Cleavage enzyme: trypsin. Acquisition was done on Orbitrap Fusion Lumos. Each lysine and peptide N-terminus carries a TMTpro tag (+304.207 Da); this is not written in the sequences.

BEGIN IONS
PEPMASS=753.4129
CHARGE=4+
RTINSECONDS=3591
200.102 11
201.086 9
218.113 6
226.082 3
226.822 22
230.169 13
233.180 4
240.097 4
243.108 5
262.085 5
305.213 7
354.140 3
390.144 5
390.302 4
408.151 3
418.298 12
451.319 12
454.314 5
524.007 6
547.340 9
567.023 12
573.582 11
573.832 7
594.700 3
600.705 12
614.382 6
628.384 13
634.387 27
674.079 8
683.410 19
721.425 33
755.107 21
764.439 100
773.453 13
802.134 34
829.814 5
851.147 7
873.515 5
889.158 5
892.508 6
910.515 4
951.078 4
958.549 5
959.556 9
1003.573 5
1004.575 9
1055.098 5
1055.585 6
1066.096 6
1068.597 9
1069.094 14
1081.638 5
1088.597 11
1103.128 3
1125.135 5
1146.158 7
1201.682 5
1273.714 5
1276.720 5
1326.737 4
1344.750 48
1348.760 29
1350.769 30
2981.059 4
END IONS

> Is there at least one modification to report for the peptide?
Yes, modified as follows: oxidation on M14.

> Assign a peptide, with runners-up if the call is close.
- AKVTEKETTFNELM[Oxidation]NQQA, probability 99%

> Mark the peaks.
ion	m/z
y2	218.113
b3^2+	454.314
b6^3+	524.007
b7^3+	567.023
b8^3+	600.705
b9^2+	951.078
b9^3+	634.387
b10^3+	683.410
b11^2+	1081.638
b11^3+	721.425
b12^2+	1146.158
b12^3+	764.439
b13^3+	802.134
b14^3+	851.147
b15^3+	889.158
y2-H2O	200.102
y2-NH3	201.086
internal M[Oxidation]NQ	390.144
whole tag	305.213